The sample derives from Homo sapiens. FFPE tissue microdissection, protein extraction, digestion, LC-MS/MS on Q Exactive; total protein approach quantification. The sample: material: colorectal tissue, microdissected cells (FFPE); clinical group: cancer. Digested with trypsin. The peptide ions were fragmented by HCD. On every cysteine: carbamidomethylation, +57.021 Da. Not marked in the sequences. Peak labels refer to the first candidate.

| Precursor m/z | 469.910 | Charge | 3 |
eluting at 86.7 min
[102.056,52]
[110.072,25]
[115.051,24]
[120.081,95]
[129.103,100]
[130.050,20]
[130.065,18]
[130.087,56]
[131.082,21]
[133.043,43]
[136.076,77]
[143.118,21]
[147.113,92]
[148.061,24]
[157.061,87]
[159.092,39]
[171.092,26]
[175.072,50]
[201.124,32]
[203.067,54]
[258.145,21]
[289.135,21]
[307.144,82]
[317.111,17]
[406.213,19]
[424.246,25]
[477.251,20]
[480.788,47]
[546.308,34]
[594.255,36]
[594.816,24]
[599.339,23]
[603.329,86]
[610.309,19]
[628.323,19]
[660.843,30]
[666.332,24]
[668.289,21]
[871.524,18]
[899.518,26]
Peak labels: y1 +K = 147.113, y2 +C = 307.144, y3 +V = 406.213, y4 +A = 477.251, y7++ +RIT = 424.246, y8++ +I = 480.788, y9++ +M = 546.308, y10++ +N = 603.329, y11++ +D = 660.843, b2 +SD = 203.067, b3 +N = 317.111, y1-H2O = 129.103, y1-NH3 = 130.087, y2-H2O = 289.135, y10-NH3++ = 594.816, a2 = 175.072, imm. C(cam) = 133.043
Best hit: SDNMIRITAVCK
Assignment confidence: firm
PTMs: only the fixed ones
Formula: C57H102N18O19S2
Calculated monoisotopic mass: 1406.7010 Da
Source protein: Protein-glutamine gamma-glutamyltransferase E (TGM3, Q08188)
Organism: Homo sapiens
Measured neutral mass: 1406.708 Da